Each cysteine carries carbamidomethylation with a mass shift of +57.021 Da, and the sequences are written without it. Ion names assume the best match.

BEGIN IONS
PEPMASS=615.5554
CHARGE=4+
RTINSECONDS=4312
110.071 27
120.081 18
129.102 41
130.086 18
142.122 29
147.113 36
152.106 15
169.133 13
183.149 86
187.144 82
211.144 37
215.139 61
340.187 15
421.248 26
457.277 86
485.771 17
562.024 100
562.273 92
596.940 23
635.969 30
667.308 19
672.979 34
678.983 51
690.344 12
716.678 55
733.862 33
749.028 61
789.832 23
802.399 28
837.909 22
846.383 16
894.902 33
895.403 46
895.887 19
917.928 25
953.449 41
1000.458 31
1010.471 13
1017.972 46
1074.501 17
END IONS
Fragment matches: 147.113 is y(1)+ +K | 457.277 is y(4)+ +PNV | 421.248 is y(7)++ +LRD | 485.771 is y(8)++ +E | 690.344 is y(11)++ +FFD | 733.862 is y(12)++ +S | 802.399 is y(13)++ +H | 837.909 is y(14)++ +A | 917.928 is y(15)++ +C | 953.449 is y(16)++ +A | 635.969 is y(16)+++ | 1017.972 is y(17)++ +E | 678.983 is y(17)+++ | 1074.501 is y(18)++ +L | 716.678 is y(18)+++ | 749.028 is y(19)+++ +P | 562.024 is y(19)++++ | 215.139 is b(2)+ +LT | 129.102 is y(1)-H2O+ | 130.086 is y(1)-NH3+ | 187.144 is a(2)+ | 183.149 is internal PL-CO | 211.144 is internal PL | 340.187 is internal PLE | 110.071 is immonium H | 120.081 is immonium F | 562.273 is y(19)++++ 13C
Call: LTPLEACAHSFFDELRDPNVK - confident
PTMs: only the fixed ones
Chemical formula: C109H167N29O34S
Theoretical neutral mass: 2458.1951 Da
Bond coverage: 13 of 20
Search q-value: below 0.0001
Precursor neutral mass: 2458.192 Da

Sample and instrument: Organisms in this study: Homo sapiens and Mus musculus. For digestion, trypsin was used. Fragmented using HCD.